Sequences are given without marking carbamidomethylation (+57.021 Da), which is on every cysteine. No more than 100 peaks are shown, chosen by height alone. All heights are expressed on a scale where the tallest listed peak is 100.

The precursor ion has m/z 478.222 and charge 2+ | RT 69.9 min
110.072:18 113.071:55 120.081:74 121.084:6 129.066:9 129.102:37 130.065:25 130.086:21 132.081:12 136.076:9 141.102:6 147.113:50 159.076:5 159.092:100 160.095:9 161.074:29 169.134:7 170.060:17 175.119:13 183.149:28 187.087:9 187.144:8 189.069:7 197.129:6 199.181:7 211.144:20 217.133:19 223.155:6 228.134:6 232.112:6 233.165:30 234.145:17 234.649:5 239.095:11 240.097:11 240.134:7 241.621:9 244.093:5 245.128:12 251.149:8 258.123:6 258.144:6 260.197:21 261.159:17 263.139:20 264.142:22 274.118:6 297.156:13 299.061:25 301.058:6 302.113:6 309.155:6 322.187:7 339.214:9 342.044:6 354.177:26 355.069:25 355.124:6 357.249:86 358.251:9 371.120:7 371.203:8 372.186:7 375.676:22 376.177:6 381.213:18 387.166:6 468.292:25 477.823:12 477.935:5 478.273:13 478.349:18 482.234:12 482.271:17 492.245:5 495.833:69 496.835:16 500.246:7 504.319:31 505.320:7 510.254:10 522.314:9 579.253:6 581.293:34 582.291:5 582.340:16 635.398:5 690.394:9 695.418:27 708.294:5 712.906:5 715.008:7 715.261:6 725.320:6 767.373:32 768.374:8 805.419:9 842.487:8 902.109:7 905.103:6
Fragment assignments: 159.092 = immonium W; 120.081 = immonium F; 147.113 = y1; 129.102 = y1-H2O; 581.293 = y5; 767.373 = y6; 161.074 = a2; 375.676 = y6-NH3²⁺; 130.086 = y1-NH3; 381.213 = y3; 234.145 = y2; 510.254 = y4; 160.095 = immonium W+i; 768.374 = y6+i; 189.069 = b2; 376.177 = y6-NH3²⁺+i; 121.084 = immonium F+i; 387.166 = WAE internal; 582.291 = y5+i; 492.245 = y4-H2O
Shortlist:
#1 GMWAEFSK - secure
Theoretical neutral mass: 954.4269 Da; Share of listed intensity explained: 31%; Bonds covered: 6 of 7; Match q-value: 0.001; From protein: Thioredoxin-like fold (A0A0F7SXF3); Measured neutral mass: 954.429 Da; Residues whose order the peaks leave open: G1-M2

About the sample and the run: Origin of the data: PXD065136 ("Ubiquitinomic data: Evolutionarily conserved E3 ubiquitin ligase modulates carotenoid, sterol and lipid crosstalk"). Organism: Phaffia rhodozyma. Conditions of this sample: strain: CBS 6938; genotype: wild type; material: cells; time: 12 h culture; extract: K-ε-GG ubiquitin remnant peptide enrichment. Digestion was done with trypsin. The measurements used Q Exactive HF-X as the mass spectrometer and HCD for fragmentation.